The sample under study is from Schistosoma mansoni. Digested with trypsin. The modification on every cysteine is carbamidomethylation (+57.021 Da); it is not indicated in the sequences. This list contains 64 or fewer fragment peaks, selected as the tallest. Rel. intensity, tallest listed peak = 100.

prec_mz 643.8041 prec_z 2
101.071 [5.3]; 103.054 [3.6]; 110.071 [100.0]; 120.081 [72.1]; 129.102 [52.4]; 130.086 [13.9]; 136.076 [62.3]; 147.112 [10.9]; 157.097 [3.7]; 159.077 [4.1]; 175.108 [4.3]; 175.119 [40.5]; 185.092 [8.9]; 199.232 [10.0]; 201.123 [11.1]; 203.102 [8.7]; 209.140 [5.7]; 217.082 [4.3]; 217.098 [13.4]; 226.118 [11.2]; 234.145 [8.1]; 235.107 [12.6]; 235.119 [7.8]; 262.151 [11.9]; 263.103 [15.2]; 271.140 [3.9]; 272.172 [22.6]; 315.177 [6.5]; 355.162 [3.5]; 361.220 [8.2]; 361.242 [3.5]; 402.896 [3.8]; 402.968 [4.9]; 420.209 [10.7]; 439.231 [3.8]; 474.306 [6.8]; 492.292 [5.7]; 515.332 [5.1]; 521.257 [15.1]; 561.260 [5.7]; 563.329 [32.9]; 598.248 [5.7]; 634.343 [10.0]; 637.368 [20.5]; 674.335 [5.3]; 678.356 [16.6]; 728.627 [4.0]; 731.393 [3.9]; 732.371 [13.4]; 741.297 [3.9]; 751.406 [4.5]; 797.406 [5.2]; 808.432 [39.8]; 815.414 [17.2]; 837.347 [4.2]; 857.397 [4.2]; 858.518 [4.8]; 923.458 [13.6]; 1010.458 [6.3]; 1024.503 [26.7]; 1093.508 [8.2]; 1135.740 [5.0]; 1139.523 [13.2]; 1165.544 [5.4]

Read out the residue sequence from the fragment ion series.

From precursor m/z 643.8041 and charge 2+, the neutral mass comes to 1285.594 Da.

y fragments, read from the C-terminus, starting with one water and one proton (19.018):
y1 175.119: +156.101 = R
y2 262.151: +87.032 = S
y3 361.220: +99.069 = V
y4 474.306: +113.086 = L/I
y5 637.368: +163.062 = Y
y6 751.406: +114.038 = N
y7 808.432: +57.026 = G
y8 923.458: +115.026 = D
y9 1024.503: +101.045 = T
y10 1139.523: +115.020 = D
Subtracting the last y ion from MH+: 147.08 = F

The matching peptide is FDTDGNYLVSR; 1285.594 Da is its calculated mass. These steps cannot tell L from I.

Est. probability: 99%
Annotation: y1 at 175.119, y2 at 262.151, y3 at 361.220, y4 at 474.306, y5 at 637.368, y6 at 751.406, y7 at 808.432, y8 at 923.458, y9 at 1024.503, y10 at 1139.523, b2 at 263.103, y10-H2O^2 at 561.260, a2 at 235.107, immonium F at 120.081, immonium Y at 136.076